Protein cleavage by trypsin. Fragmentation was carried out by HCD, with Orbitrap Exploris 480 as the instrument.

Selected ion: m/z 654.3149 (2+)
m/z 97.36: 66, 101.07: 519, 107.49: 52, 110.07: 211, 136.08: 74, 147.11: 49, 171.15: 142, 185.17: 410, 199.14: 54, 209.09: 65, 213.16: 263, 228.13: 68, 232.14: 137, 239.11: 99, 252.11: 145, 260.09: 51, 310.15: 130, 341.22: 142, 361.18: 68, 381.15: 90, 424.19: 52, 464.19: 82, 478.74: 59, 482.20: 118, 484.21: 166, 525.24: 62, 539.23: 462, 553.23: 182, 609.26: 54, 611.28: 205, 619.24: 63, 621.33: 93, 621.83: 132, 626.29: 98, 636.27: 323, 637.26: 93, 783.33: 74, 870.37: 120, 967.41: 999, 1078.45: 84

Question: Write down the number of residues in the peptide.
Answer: It contains 12 residues.

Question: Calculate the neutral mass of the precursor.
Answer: In daltons, 1306.615, from (m/z − 1.00728) × 2.

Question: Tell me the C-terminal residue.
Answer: The residue is arginine (R).

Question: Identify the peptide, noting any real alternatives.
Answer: LVQPSGDSYEGR (very high, 99%)

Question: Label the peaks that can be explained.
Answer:
- imm. Q, 101.07
- imm. Y, 136.08
- a2, 185.17
- b2, 213.16
- internal-VQ, 228.13
- y2, 232.14
- internal-SGD, 260.09
- b3, 341.22
- y3, 361.18
- y9(2+), 484.21
- y10-H2O(2+), 539.23
- y5, 611.28
- y7, 783.33
- y8, 870.37
- y9, 967.41
- y10-NH3, 1078.45

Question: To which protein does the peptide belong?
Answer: MORN repeat-containing protein (Pden_0854, A1B0C2), residues 210 to 221.

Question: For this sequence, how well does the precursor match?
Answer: Taking 654.3149 as the calculated m/z, the error equals -0.1 ppm.